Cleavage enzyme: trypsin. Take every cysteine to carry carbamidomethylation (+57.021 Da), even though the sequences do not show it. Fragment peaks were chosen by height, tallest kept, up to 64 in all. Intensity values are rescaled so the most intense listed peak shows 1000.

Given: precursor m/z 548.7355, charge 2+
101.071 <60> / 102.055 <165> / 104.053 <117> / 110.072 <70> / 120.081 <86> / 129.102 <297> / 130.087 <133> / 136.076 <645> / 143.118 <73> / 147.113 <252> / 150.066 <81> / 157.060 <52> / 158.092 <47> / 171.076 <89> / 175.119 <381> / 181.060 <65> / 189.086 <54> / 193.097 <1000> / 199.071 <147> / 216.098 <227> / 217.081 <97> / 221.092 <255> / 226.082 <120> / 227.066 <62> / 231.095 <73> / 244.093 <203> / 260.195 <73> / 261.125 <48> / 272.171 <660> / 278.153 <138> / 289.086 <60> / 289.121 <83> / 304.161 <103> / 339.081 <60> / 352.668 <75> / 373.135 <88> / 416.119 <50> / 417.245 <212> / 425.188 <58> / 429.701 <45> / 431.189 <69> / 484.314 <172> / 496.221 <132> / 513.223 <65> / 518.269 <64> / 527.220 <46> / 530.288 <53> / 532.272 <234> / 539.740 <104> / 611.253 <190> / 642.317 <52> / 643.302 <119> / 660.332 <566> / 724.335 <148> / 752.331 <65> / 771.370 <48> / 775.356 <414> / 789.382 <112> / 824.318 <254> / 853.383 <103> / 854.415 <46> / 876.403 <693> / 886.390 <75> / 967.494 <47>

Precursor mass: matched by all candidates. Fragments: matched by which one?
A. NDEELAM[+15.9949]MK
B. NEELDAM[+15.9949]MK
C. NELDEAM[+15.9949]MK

Best fit: B

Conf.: 95%
Interpreted peaks: 102.055 is imm. E, 104.053 is imm. M, 129.102 is y1-H2O, 130.087 is y1-NH3, 147.113 is y1, 216.098 is a2, 226.082 is b2-H2O, 227.066 is b2-NH3, 244.093 is b2, 261.125 is y2-NH3, 278.153 is y2, 373.135 is b3, 425.188 is y3, 496.221 is y4, 611.253 is y5, 724.335 is y6, 789.382 is y7-CH4SO, 853.383 is y7
Probably co-isolated: GYTDQDLER/2 at m/z 548.75, with 175.119 is y1, 221.092 is b2, 304.161 is y2, 417.245 is y3, 532.272 is y4, 660.332 is y5, 775.356 is y6, 876.403 is y7